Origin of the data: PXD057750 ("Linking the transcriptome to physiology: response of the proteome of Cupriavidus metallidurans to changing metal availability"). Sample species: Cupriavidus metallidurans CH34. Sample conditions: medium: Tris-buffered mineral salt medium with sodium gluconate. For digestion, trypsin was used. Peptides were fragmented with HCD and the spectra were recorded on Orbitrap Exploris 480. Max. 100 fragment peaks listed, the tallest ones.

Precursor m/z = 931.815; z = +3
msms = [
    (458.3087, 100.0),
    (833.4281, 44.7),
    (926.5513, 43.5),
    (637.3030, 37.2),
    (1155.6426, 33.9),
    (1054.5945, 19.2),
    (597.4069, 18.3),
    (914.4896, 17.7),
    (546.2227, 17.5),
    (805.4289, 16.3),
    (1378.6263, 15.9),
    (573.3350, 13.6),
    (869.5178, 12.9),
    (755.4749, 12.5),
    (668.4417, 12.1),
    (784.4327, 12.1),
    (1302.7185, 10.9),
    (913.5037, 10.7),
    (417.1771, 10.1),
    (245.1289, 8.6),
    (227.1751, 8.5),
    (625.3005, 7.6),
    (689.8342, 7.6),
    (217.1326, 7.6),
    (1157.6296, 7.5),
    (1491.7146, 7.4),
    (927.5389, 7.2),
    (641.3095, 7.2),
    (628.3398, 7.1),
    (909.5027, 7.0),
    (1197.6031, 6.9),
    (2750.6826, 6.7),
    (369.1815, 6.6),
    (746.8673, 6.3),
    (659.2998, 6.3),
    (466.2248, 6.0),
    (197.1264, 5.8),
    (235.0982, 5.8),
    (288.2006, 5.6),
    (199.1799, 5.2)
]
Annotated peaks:
* 197.1264 = int. PV
* 199.1799 = int. LL-CO
* 217.1326 = int. PF-CO
* 227.1751 = int. LL
* 245.1289 = int. PF
* 288.2006 = y2
* 417.1771 = int. PFGD
* 466.2248 = int. PGDPV
* 597.4069 = y5
* 625.3005 = b12^2
* 637.3030 = b6
* 659.2998 = int. PFGDEL
* 668.4417 = y6
* 755.4749 = y7
* 805.4289 = a8
* 833.4281 = b8
* 869.5178 = y8
* 909.5027 = y9-NH3
* 926.5513 = y9
* 1054.5945 = y10
* 1155.6426 = y11
* 1302.7185 = y12
* 1378.6263 = b13
* 1491.7146 = b14
First choice: NPRPGDPVPFGDELFTQGNSAPVLLR (0.99)
Mods: none | Molecular formula: C125H193N35O38 | Calculated mass: 2792.4246 Da | Matched intensity: 60% | Backbone bonds with an ion: 13 of 25 | Species: Cupriavidus metallidurans | Precursor neutral mass: 2792.423 Da